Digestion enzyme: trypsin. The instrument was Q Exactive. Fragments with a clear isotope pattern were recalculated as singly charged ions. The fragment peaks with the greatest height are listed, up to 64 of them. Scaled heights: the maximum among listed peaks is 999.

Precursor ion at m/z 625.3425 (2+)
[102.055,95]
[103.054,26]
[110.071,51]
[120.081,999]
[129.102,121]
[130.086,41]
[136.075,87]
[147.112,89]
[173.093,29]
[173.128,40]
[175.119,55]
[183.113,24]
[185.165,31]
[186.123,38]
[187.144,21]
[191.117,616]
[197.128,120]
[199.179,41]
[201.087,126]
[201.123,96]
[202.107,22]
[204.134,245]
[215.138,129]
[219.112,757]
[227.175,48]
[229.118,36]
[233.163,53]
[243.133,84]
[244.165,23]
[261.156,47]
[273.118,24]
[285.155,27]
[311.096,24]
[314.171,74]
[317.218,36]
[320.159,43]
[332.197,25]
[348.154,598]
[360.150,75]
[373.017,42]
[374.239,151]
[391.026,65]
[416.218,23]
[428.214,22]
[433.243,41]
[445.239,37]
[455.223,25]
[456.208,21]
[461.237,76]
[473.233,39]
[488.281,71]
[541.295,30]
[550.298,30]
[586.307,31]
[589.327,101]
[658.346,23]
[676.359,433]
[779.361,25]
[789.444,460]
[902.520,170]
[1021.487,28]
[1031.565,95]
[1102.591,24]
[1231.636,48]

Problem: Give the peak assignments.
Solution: [(102.055, "immonium E"), (120.081, "immonium F"), (129.102, "y1-H2O"), (130.086, "y1-NH3"), (147.112, "y1"), (173.093, "internal AE-CO"), (186.123, "y2-H2O"), (191.117, "a2"), (199.179, "internal LI-CO"), (201.087, "internal AE"), (204.134, "y2"), (215.138, "internal EL-CO"), (219.112, "b2"), (227.175, "internal LI"), (243.133, "internal EL"), (314.171, "internal AEL"), (320.159, "a3"), (348.154, "b3"), (433.243, "a4"), (461.237, "b4"), (473.233, "internal EQSK"), (658.346, "y6-H2O"), (676.359, "y6"), (789.444, "y7"), (902.520, "y8"), (1031.565, "y9")]

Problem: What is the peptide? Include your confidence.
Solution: FAELIEQSKGK
Probability correct: 99%

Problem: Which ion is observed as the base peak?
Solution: Ion: immonium F. m/z: 120.081. Corresponds to the immonium ion of phenylalanine.

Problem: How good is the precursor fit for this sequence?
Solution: The expected m/z is 625.3430, making the error -0.8 ppm.

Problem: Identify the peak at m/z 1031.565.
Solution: m/z 1031.565: y9, the last 9 residues (ELIEQSKGK), charge 1+.